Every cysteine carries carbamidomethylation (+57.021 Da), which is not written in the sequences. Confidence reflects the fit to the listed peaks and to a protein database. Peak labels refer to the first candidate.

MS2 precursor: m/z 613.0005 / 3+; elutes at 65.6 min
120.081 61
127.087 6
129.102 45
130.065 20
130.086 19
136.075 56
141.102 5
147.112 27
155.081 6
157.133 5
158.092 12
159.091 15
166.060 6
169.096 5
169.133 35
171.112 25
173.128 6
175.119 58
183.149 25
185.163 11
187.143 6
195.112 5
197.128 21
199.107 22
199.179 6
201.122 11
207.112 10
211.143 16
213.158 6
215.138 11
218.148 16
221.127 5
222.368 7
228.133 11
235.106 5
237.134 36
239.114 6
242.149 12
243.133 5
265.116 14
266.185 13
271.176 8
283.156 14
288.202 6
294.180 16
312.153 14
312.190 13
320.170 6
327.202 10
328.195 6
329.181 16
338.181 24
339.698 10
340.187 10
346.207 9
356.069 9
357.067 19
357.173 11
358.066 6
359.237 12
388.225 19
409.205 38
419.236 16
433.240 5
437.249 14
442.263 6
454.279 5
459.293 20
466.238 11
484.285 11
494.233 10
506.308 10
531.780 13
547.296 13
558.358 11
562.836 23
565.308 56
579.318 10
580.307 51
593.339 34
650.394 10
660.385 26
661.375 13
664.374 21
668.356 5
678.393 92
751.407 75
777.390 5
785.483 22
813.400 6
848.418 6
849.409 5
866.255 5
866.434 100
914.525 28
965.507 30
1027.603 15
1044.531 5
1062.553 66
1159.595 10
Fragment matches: 175.119 [y1+]; 288.202 [y2+]; 359.237 [y3+]; 506.308 [y4+]; 593.339 [y5+]; 664.374 [y6+]; 751.407 [y7+]; 866.434 [y8+]; 965.507 [y9+]; 1062.553 [y10+]; 531.780 [y10++]; 1159.595 [y11+]; 580.307 [y11++]; 237.134 [b2+]; 338.181 [b3+]; 437.249 [b4+]; 565.308 [b5+]; 283.156 [b5++]; 678.393 [b6+]; 339.698 [b6++]; 388.225 [b7++]; 158.092 [y1-NH3+]; 271.176 [y2-NH3+]; 848.418 [y8-H2O+]; 849.409 [y8-NH3+]; 320.170 [b3-H2O+]; 419.236 [b4-H2O+]; 547.296 [b5-H2O+]; 660.385 [b6-H2O+]; 650.394 [a6+]; 169.133 [internal PV-CO]; 173.128 [internal TV-CO]; 183.149 [internal LP-CO]; 195.112 [internal PP]; 197.128 [internal PV]; 201.122 [internal TV]; 207.112 [internal SF-CO]; 211.143 [internal LP]; 228.133 [internal VQ]; 235.106 [internal SF]; 239.114 [internal HT]; 242.149 [internal QL]; 294.180 [internal PPV]; 312.153 [internal PVN[Deamidated]]; 329.181 [internal TVQ]; 409.205 [internal PPVN[Deamidated]]; 442.263 [internal TVQL]; 466.238 [internal HTVQ]; 120.081 [immonium F]
Candidates: {"VHTVQLPPVN[Deamidated]SASFALR": 0.99}
Mods: deamidation on N10; Elemental formula: C83H133N23O24; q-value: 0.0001; Protein: Scm polycomb group protein like 2 (Scml2, B1AVB3); Location: 811-827; Taxon: Mus musculus; Precursor neutral mass: 1835.980 Da; Residues whose order the peaks leave open: V1-H2

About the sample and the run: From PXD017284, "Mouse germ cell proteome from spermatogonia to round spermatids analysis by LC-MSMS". Species sampled: Mus musculus. The proteins underwent trypsin digestion. The mass spectrometer used was Q Exactive HF, with HCD as the fragmentation method.